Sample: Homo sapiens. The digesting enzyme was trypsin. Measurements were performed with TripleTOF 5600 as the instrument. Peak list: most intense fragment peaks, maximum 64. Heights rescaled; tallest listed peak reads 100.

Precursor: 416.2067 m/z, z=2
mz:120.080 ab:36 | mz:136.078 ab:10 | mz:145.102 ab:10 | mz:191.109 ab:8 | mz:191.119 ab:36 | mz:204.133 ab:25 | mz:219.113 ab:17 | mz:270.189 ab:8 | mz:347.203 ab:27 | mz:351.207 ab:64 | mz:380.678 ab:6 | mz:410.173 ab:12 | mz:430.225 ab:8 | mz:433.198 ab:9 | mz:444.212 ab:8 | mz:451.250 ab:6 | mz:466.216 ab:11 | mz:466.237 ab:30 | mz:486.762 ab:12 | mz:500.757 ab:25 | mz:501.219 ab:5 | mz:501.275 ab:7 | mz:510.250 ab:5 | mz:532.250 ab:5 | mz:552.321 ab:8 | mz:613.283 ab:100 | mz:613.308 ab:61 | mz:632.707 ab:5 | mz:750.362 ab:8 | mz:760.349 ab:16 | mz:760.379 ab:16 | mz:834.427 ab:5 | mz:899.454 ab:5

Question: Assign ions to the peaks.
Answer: 204.133 y2, 351.207 y3, 466.237 y4, 613.308 y5, 760.379 y6, 219.113 b2, 191.119 a2, 410.173 int FFD, 120.080 imm(F)

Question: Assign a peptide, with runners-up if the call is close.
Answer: AFFDFGK (probable)